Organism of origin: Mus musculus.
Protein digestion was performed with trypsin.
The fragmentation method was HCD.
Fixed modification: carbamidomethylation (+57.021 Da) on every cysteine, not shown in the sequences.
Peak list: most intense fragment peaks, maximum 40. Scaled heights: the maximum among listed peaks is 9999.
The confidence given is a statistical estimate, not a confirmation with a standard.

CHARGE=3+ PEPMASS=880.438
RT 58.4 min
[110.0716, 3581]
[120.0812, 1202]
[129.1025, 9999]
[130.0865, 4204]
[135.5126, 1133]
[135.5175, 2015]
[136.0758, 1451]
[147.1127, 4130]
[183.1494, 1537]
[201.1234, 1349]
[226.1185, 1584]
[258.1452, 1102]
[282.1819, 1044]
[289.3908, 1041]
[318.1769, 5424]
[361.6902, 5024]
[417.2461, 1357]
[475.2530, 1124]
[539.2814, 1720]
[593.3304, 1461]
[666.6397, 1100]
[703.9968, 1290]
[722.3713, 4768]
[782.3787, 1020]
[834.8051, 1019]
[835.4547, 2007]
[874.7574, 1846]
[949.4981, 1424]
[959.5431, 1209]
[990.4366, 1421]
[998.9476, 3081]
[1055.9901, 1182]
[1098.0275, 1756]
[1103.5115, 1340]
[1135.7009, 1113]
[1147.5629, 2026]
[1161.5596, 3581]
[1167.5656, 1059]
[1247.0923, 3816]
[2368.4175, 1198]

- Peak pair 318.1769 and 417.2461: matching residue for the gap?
  Delta = 99.0692; match: valine (V) (residue mass 99.0684).

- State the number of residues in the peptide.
  The peptide is 21 residues long.

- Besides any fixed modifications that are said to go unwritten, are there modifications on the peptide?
  None.

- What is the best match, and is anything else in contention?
  RWLHEINQNCDDVCRILVGNK (99%)

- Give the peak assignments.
  y1+ 147.1127, y3+ 318.1769, y4+ 417.2461, y8+ 959.5431, b4+ 593.3304, b5+ 722.3713, b5++ 361.6902, b6+ 835.4547, b7+ 949.4981, b7++ 475.2530, b8++ 539.2814, b15++ 998.9476, b18++ 1161.5596, b20++ 1247.0923, y1-H2O+ 129.1025, y1-NH3+ 130.0865, b15-NH3++ 990.4366, b17-NH3++ 1103.5115, precursor-NH3+++ 874.7574, imm. H 110.0716

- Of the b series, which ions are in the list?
  b4, b5, b6, b7, b8, b15, b18 and b20.

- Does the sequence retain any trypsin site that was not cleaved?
  After R1 and R15; 2 in total.